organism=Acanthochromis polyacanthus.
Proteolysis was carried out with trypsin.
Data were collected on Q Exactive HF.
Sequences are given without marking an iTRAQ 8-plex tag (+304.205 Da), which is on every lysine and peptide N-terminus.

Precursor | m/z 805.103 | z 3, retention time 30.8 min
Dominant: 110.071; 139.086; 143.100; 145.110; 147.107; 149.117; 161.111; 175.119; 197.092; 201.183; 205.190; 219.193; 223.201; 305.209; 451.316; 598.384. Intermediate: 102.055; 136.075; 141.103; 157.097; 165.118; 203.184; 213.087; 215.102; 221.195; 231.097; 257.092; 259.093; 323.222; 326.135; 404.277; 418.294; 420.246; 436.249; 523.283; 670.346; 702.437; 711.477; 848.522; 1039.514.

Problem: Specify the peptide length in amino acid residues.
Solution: 17 residues.

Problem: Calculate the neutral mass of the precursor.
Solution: The m/z less the proton mass (1.00728), all multiplied by 3, is 2412.287 Da.

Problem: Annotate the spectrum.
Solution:
- imm H, 110.07
- y1, 451.32
- y2, 598.38
- whole tag, 305.21
- b8, 1039.51
- b1, 436.25
- b3, 670.35
- imm E, 102.06
- y3, 711.48
- y4, 848.52
- b2, 523.28

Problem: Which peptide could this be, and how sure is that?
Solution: MSFPSGGAIEVGQHLFK
How sure: 0.90

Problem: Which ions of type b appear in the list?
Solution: b1, b2, b3 and b8.

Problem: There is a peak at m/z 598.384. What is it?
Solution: The peak at m/z 598.384 comes from y2, that is, the last 2 residues (FK), charge 1+.